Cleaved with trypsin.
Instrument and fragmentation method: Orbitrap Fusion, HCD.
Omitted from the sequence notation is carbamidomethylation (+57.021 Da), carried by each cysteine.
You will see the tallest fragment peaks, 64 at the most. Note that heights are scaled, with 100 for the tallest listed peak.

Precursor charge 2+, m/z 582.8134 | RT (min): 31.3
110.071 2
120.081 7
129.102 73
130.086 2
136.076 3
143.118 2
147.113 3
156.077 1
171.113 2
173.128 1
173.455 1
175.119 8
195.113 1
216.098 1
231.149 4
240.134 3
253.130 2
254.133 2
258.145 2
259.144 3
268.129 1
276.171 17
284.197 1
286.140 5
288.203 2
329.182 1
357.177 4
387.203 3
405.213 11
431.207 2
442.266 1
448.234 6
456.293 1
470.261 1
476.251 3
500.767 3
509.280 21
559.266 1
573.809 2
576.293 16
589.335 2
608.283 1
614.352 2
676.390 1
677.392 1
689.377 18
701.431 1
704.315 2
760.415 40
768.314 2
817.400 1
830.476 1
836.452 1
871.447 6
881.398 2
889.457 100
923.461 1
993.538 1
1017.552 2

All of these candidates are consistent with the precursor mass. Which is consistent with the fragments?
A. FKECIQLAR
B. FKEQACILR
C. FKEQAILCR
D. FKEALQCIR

Answer: D, FKEALQCIR. The number of matched b and y ions is 7 for A, 8 for B, 9 for C and 13 for D.

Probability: 0.99
Peaks accounted for: 889.457 y7; 760.415 y6; 509.280 y8++; 689.377 y5; 276.171 b2; 576.293 y4; 405.213 b3; 175.119 y1; 120.081 imm. F; 448.234 y3; 871.447 y7-H2O; 259.144 b2-NH3; 387.203 b3-H2O; 240.134 KE-H2O internal; 500.767 y8-NH3++; 476.251 b4; 1017.552 y8; 288.203 y2; 589.335 b5; 573.809 parent-H2O++; 258.145 KE internal; 431.207 y3-NH3; 559.266 y4-NH3; 329.182 KEA internal; 442.266 KEAL internal